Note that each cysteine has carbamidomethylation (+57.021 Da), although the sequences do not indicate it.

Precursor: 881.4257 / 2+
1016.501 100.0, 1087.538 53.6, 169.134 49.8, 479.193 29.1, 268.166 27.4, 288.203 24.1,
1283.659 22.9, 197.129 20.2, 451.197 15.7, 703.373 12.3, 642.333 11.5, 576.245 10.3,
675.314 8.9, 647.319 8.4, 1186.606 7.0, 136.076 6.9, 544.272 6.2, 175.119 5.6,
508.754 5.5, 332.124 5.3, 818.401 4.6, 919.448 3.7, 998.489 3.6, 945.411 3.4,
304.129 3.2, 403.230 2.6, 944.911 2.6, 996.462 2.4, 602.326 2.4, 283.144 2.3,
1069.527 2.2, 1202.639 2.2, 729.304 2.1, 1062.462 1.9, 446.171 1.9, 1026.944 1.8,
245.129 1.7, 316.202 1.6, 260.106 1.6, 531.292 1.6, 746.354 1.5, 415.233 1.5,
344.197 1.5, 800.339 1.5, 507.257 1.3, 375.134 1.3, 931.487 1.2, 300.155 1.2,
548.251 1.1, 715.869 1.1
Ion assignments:
175.119  y1
288.203  y2
403.230  y3
531.292  y4
602.326  y5
703.373  y6
818.401  y7
919.448  y8
1016.501  y9
508.754  y9^2
1087.538  y10
544.272  y10^2
1186.606  y11
1283.659  y12
642.333  y12^2
715.869  y13^2
332.124  b3
479.193  b4
576.245  b5
675.314  b6
746.354  b7
998.489  y9-H2O
1069.527  y10-H2O
304.129  a3
451.197  a4
548.251  a5
647.319  a6
169.134  internal PV-CO
197.129  internal PV
245.129  internal FP
268.166  internal PVA
344.197  internal FPV
415.233  internal FPVA
507.257  internal YFPV
136.076  immonium Y
Proposed sequence: [Gln->pyro-Glu]-QGYFPVAPTDTAQDIR
Certainty: 0.99
Modified residues: cyclisation to pyroglutamate on the N-terminus
Elemental formula: C79H116N20O26
Error: -0.1 ppm
Explained intensity: 94%
Backbone bonds with an ion: 13 of 15
Protein match: Glutamine synthetase (glnA, P77961)
Residues: 180-195
Organism: Synechocystis sp.
Observed mass: 1760.837 Da
Order not shown by the fragments: Q1-Y3

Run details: The sample comes from Synechocystis sp. PCC 6803 substr. GT-I. Proteolysis: trypsin. For these measurements the instrument was Q Exactive HF and fragmentation was done by HCD.